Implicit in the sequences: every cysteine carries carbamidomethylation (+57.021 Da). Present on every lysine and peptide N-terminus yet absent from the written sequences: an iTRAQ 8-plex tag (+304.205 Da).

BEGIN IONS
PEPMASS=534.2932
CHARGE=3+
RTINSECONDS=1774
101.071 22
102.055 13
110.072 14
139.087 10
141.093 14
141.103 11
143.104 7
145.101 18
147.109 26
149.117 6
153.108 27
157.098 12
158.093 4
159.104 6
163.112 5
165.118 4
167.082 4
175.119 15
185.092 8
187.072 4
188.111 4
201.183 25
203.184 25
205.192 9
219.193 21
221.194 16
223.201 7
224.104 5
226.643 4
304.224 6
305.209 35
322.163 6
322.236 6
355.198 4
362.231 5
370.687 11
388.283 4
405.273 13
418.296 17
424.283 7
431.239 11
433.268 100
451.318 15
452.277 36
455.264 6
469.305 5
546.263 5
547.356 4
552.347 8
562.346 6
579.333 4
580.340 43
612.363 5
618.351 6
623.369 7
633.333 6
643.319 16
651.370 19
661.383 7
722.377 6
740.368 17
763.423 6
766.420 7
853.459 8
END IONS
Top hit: FQAPSGEEK
Assignment confidence: 0.99
Also possible: none found
Mods: only the fixed ones | Molecular formula: C57[13C]14H113N17[15N]2O22 | Explained intensity: 22% | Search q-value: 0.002 | Residues the ladder does not order: G6-E8
Peak identities: 101.071 immonium Q; 102.055 immonium E; 424.283 a1; 451.318 y1; 452.277 b1; 552.347 a2; 562.346 y2-H2O; 580.340 b2; 651.370 b3; 766.420 y4; 853.459 y5

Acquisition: The biological source of the sample is Capra hircus. The study compares ovarian protein abundance between prepubertal and pubertal goats of an indigenous breed to find proteins linked to puberty onset. Left ovaries from three prepubertal and three pubertal goats were labelled with iTRAQ, pooled and analysed together by LC-MS/MS. Conditions of this sample: strain: Anhui white goat; material: ovary; itraq mix: prepubertal and pubertal ovaries. Peptides were produced with trypsin as the protease. Source instrument: Q Exactive HF.